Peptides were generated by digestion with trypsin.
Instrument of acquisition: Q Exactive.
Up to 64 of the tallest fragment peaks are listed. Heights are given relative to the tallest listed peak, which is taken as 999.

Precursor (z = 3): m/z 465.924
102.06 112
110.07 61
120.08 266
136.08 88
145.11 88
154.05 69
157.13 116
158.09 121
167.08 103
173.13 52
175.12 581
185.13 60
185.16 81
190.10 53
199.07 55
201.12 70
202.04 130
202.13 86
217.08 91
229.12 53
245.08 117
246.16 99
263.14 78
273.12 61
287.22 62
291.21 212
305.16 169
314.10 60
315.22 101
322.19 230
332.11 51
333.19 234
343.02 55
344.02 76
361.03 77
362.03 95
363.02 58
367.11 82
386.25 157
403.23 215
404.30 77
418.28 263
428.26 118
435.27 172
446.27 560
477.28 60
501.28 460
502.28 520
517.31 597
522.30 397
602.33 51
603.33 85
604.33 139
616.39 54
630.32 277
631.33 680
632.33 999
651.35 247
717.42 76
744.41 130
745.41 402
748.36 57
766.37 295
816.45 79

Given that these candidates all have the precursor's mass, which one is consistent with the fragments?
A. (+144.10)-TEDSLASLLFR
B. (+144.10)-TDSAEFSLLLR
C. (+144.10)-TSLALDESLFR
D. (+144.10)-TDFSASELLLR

(+144.10)-TSLALDESLFR, option C.

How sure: very strong
Annotation:
102.06 → imm E
120.08 → imm F
145.11 → whole tag
157.13 → int(LA-CO)
158.09 → y_1-NH3
173.13 → int(SL-CO)
175.12 → y_1
185.13 → int(LA)
199.07 → int(ES-H2O)
201.12 → int(SL)
217.08 → int(ES)
229.12 → int(LD)
245.08 → int(DE)
246.16 → b_1
305.16 → y_2-NH3
314.10 → int(DES-H2O)
322.19 → y_2
332.11 → int(DES)
333.19 → b_2
418.28 → a_3
428.26 → b_3-H2O
435.27 → y_3
446.27 → b_3
517.31 → b_4
522.30 → y_4
651.35 → y_5
745.41 → b_6
748.36 → y_6-H2O
766.37 → y_6